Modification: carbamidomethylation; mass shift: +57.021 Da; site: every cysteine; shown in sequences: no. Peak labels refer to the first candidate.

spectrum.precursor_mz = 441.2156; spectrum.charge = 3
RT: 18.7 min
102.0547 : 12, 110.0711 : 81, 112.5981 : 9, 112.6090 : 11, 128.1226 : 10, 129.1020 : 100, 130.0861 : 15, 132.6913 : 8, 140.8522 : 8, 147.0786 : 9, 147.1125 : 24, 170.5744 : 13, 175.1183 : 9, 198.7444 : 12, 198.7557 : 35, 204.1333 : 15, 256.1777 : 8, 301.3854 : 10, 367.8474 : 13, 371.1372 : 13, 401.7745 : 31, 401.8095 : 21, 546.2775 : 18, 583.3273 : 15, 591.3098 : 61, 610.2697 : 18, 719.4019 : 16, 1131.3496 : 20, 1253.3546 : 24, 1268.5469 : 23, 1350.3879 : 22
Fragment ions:
147.11	y1 +K
204.13	y2 +G
610.27	y5 +M[+15.9949]CV
256.18	b2 +RV
583.33	b5 +VNN
129.10	y1-H2O
130.09	y1-NH3
102.05	imm E
Assignment: RVVNNEM[+15.9949]CVGK (confidence 0.90)
Calculated mass: 1320.6278 Da
Precursor error: -2.2 ppm
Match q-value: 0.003
Neutral mass: 1320.625 Da
Order not fixed by the main ion series: R1-V2, V3-N5, M7-V9

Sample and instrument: Organism: Schistosoma mansoni. Experimental condition: material: esophageal fragment of adult worm; time: adult, 45 days after mouse infection. Enzymatic digestion was performed using trypsin. Acquired on Q Exactive HF.